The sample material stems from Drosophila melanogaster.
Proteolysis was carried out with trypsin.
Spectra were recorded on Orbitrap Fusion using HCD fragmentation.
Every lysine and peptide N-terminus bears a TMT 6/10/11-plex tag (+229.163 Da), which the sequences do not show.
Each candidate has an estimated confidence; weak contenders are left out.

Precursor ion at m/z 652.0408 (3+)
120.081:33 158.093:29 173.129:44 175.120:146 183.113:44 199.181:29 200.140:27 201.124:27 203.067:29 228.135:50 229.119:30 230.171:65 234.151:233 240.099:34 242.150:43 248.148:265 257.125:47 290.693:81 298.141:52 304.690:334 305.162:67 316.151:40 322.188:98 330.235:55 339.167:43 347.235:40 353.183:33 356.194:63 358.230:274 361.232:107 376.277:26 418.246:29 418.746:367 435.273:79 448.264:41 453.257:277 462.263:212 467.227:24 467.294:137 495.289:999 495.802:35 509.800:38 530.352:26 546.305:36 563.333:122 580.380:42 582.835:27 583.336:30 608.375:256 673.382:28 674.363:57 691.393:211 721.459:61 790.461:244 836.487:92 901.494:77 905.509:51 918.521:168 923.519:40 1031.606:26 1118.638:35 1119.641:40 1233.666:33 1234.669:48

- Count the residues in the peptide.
  A total of 14 residues.

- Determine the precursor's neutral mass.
  It comes to 1953.101 Da, via (m/z − 1.00728) × 3.

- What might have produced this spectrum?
  QHLLDSLQVQQLFR, 0.99

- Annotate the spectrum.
  b2 = 495.29, b5 2+ = 418.75, b3 2+ = 304.69, b6-H2O 2+ = 453.26, b1 = 358.23, b2 2+ = 248.15, b3 = 608.38, y6 = 790.46, b6 2+ = 462.26, y5 = 691.39, y7 = 918.52, y1 = 175.12, a2 = 467.29, y4 = 563.33, b4 2+ = 361.23, y2 = 322.19, b5 = 836.49, y3 = 435.27, y7-NH3 = 901.49, y2-NH3 = 305.16, whole tag = 230.17, int(QVQ) = 356.19, b4 = 721.46, y5-NH3 = 674.36, a1 = 330.24, int(LDS-H2O) = 298.14, b6-H2O = 905.51, int(QV) = 228.14, y10 isotope = 1234.67, int(QQ) = 257.13, int(SL-CO) = 173.13, int(SL-H2O) = 183.11, int(LQ) = 242.15, a3 = 580.38, b6 = 923.52, y9 isotope = 1119.64, int(LDS) = 316.15, b7-H2O 2+ = 509.80, y4-NH3 = 546.31, y9 = 1118.64, y10 = 1233.67, Imm-F = 120.08, b8 2+ isotope = 583.34, int(LD) = 229.12, y3-NH3 = 418.25, y1-NH3 = 158.09, int(DS) = 203.07, b8 2+ = 582.84, int(SL) = 201.12, int(QV-CO) = 200.14, y8 = 1031.61

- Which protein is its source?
  Spectrin alpha chain (alpha-Spec, P13395), residues 781 to 794.

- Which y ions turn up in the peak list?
  y1, y2, y3, y4, y5, y6, y7, y8, y9 and y10.

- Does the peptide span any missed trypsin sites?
  Zero.

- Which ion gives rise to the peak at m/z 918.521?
  m/z 918.521 is labelled y7, which refers to the last 7 residues (QVQQLFR), charge 1+.